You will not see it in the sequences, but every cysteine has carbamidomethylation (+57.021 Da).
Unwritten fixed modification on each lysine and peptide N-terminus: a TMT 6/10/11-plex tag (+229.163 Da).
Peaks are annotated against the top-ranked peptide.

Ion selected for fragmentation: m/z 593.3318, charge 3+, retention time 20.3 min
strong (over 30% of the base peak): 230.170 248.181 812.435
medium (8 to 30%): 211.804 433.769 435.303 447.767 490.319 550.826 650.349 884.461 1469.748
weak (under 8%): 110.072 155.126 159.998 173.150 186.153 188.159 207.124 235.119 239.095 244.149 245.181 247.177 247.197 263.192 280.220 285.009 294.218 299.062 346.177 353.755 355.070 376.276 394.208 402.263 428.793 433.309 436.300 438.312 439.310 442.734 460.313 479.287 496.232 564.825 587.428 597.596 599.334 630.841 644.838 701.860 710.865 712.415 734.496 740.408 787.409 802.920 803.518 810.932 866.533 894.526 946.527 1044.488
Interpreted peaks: 376.276 -> y1 +K; 490.319 -> y2 +N; 650.349 -> y3 +C; 787.409 -> y4 +H; 394.208 -> y4++; 884.461 -> y5 +P; 442.734 -> y5++; 1044.488 -> y6 +C; 587.428 -> b1 +K; 294.218 -> b1++; 734.496 -> b2 +F; 894.526 -> b3 +C; 447.767 -> b3++; 564.825 -> b5++ +PH; 644.838 -> b6++ +C; 701.860 -> b7++ +N; 866.533 -> a3; 110.072 -> immonium H; 230.170 -> intact tag
Assignment: KFCPHCNK
Match probability: 99%
Other contenders: none
Molecular formula: C70[13C]12H131N18[15N]3O18S2 | Calculated mass: 1776.9736 Da | Mass error: -0.0 ppm | Bond coverage: 7 of 7 | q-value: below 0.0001 | From protein: Large ribosomal subunit protein bL33 (rpmG, Q31P67) | Observed mass: 1776.974 Da | Order taken from the database: none

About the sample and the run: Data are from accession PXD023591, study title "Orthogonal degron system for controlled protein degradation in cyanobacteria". Sample from Synechococcus elongatus PCC 7942 = FACHB-805. Experimental condition: strain: PCC 7942; method: TMT labelling, nanoLC-MS/MS Q Exactive HF-X, HCD DDA; mixed conditions: uninduced, 2 h induced, 4 h induced degron system (3 replicates each). enzyme=trypsin.